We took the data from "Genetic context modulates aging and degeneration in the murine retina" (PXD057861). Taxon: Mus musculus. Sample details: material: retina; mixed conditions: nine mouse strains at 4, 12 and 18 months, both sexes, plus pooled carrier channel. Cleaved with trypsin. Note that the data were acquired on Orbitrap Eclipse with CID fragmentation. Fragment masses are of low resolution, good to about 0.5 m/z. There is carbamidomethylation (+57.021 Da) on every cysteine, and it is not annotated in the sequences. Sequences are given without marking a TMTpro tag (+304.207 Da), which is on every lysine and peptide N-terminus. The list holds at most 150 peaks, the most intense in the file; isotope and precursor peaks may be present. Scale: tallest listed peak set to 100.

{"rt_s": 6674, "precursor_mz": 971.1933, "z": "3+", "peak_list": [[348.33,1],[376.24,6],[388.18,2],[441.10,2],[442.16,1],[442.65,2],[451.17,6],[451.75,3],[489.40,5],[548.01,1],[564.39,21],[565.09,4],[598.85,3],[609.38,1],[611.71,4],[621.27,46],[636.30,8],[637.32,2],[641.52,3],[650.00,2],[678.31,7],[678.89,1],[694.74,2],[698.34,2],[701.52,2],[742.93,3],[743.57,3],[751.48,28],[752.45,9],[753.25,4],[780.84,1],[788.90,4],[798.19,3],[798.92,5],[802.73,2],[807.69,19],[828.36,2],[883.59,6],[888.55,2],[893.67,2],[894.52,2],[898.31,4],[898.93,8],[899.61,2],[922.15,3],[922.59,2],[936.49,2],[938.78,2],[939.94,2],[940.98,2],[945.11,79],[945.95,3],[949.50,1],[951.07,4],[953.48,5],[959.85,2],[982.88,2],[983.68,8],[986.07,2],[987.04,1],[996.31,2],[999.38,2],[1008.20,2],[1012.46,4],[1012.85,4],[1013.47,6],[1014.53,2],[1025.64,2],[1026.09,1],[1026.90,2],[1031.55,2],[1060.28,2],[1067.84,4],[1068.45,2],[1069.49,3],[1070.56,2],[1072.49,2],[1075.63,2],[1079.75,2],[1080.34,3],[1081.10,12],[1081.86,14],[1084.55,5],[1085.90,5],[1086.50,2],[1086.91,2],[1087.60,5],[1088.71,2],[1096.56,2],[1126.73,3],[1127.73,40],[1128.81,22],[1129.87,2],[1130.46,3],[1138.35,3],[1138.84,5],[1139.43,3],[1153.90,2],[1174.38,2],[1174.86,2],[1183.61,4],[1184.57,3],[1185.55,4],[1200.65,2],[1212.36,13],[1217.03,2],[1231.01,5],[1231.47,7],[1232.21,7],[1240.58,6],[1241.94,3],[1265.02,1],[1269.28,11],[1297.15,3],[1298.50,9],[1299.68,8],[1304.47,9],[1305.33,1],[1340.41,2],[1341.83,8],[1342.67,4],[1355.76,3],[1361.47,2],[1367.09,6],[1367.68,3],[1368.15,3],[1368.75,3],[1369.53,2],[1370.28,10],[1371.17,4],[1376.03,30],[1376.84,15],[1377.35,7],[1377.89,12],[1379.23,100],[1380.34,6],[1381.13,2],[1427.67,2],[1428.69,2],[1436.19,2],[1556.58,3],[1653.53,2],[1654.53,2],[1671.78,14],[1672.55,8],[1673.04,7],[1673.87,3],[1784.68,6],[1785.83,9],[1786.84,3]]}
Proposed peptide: ALFDFNGNDEEDLPFKK
Reliability: 99%
Monoisotopic mass: 2910.5585 Da | Intensity explained: 32% | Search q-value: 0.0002 | Taxon: Mus musculus | Precursor neutral mass: 2910.558 Da
Peak assignments: 376.24 b1; 489.40 b2; 564.39 y4^2; 621.27 y5^2; 636.30 b3; 637.32 b3 M+1; 751.48 b4; 752.45 b4 M+1; 807.69 y8^2; 883.59 y2; 922.15 y10^2; 1012.46 b6; 1069.49 b7; 1070.56 b7 M+1; 1081.10 y13^2; 1127.73 y4; 1128.81 y4 M+1; 1138.84 y14^2; 1183.61 b8; 1184.57 b8 M+1; 1212.36 y15^2; 1298.50 b9; 1299.68 b9 M+1; 1355.76 y6; 1556.58 b11; 1671.78 b12